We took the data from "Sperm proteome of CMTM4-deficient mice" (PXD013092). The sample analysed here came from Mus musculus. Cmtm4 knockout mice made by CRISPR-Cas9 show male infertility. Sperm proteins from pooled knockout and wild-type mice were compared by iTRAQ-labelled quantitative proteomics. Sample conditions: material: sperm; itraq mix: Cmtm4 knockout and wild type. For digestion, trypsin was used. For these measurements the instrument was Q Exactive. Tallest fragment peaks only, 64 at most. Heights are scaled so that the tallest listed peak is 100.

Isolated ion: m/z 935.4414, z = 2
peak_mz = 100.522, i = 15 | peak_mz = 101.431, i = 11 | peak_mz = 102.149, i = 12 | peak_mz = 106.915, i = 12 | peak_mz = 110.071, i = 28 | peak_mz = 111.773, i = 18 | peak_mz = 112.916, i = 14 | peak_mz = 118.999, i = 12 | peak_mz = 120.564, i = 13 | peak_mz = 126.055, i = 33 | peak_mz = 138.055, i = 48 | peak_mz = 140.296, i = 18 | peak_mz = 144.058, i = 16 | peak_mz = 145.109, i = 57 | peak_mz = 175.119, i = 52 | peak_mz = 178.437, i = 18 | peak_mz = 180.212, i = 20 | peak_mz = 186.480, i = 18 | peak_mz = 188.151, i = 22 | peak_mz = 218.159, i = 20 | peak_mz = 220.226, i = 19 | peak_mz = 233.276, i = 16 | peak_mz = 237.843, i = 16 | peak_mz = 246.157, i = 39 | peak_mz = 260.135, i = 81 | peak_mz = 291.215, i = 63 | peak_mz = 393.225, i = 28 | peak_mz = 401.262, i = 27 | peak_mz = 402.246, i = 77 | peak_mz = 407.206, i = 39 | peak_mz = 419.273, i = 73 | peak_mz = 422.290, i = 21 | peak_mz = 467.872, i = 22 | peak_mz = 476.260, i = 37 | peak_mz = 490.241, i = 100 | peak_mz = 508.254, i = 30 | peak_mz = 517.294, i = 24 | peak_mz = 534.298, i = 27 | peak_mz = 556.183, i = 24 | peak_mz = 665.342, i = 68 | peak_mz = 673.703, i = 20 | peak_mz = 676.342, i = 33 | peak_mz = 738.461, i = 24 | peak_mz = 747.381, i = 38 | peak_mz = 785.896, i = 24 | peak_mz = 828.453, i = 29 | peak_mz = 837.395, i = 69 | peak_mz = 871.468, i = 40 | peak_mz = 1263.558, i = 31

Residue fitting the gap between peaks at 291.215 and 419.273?
Spacing 128.058 -> glutamine (Q), residue mass 128.059.

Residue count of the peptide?
Peptide length = 14 residues.

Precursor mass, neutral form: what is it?
1868.868 Da, i.e. (m/z − 1.00728) × 2.

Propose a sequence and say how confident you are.
- (itraq4)-DFTVSAMHGDMDQK(itraq4) (prob. 99%)

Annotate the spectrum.
* 291.215 = y1
* 419.273 = y2
* 534.298 = y3
* 665.342 = y4
* 837.395 = y6
* 1263.558 = y10
* 260.135 = b1
* 407.206 = b2
* 508.254 = b3
* 401.262 = y2-H2O
* 402.246 = y2-NH3
* 490.241 = b3-H2O
* 676.342 = b5-H2O
* 747.381 = b6-H2O
* 110.071 = immonium H
* 145.109 = intact tag

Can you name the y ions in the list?
y1, y2, y3, y4, y6 and y10.

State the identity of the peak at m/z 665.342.
Peak at m/z 665.342, assigned y4: the last 4 residues (MDQK), charge 1+.

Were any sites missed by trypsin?
None present.

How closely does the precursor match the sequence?
Theoretical m/z = 935.4393, thus error = +2.2 ppm.